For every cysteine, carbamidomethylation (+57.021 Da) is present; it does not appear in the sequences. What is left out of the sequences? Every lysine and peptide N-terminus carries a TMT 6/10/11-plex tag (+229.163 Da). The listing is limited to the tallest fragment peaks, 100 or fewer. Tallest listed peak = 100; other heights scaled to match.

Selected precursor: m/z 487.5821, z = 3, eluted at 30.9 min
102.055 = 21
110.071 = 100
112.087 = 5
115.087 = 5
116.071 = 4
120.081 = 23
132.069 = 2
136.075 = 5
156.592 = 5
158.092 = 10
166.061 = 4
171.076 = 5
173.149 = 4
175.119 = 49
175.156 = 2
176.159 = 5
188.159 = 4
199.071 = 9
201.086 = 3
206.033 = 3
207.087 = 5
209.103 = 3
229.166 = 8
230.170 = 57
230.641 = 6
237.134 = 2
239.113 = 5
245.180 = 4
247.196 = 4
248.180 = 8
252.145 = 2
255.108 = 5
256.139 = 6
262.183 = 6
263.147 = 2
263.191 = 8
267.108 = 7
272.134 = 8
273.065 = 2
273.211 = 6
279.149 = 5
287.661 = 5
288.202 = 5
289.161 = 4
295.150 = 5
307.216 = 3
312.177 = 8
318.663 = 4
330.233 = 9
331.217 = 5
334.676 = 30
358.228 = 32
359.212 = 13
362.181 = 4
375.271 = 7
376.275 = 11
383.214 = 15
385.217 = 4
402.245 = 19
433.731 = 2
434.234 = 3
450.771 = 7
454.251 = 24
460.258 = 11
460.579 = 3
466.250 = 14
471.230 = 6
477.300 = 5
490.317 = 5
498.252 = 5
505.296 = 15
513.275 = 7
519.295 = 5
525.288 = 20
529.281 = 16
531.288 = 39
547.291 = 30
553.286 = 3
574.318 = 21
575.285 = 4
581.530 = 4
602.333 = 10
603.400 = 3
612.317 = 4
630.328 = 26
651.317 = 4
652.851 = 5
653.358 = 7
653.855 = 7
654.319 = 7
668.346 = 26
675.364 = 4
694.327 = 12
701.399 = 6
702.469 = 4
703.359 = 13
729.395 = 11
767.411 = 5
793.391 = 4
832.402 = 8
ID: ETSM[Oxidation]VHELNR (99%)
Mods: oxidation on M4; Mass error: -3.2 ppm; Cleavages seen: 9 of 9; Protein: Protein transport protein Sec61 subunit alpha isoform 1 (Sec61a1, P61620); Protein positions: 406-415; Taxon: Mus musculus
Labelled peaks:
102.055	E immonium
110.071	H immonium
112.087	R-NH3 immonium
158.092	y1-NH3
175.119	y1
230.170	intact tag
272.134	y2-NH3
289.161	y2
331.217	a1
334.676	y5++
359.212	b1
385.217	y3-NH3
402.245	y3
460.258	b2
466.250	precursor-CH4SO+++
513.275	y4-H2O
519.295	a3
529.281	b3-H2O
531.288	y4
547.291	b3
630.328	b4-CH4SO
651.317	y5-NH3
668.346	y5
694.327	b4
729.395	b5-CH4SO
767.411	y6
793.391	b5

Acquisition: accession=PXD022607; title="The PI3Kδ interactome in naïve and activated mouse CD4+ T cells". Origin (species): Mus musculus. Conditions of this sample: material: CD4+ T cell blasts; extract: streptavidin affinity purification; mixed: p110δ-AviTag vs control pull-down, unstimulated vs TCR-stimulated. Protein digestion was performed with trypsin. Recorded with HCD fragmentation (instrument: Q Exactive Plus).